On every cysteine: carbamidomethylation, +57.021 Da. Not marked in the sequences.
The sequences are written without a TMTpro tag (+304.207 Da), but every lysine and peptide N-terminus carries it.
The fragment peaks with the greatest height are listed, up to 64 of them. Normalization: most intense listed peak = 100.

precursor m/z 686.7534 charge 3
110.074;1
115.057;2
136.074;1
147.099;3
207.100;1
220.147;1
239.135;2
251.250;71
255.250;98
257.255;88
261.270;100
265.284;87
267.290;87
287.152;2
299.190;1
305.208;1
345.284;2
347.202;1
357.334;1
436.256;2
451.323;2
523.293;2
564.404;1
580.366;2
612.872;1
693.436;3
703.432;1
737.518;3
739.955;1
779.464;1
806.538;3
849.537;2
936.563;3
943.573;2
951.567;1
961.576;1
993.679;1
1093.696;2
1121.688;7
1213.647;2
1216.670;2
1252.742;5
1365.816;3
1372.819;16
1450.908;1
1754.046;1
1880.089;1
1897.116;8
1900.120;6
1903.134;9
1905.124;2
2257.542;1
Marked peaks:
y1: 451.323
y2: 580.366
y3: 693.436
b1: 737.518
b7++: 739.955
y4: 806.538
a4: 1093.696
b4: 1121.688
b5: 1252.742
b6: 1365.816
Shortlist: {"KQQQMLLEK": 0.90}
Modifications: only the fixed ones | Precursor mass error: -5.1 ppm | Bond coverage: 6 of 8 | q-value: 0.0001 | Species: Cricetulus griseus | Precursor neutral mass: 2057.238 Da | Residues the ladder does not order: none

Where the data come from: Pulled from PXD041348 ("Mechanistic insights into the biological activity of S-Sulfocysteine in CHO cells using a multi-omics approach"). The specimen is from Cricetulus griseus. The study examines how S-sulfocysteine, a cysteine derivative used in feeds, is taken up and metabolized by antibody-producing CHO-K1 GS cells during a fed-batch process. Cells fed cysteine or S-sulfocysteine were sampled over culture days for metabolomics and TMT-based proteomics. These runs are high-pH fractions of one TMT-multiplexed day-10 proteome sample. The sample: run type: fraction series; strain: CHO-K1 GS; material: cells; extract: tryptic peptides, high pH reversed-phase fraction; fraction: fraction 4. Proteolysis: trypsin. Acquired on timsTOF Pro.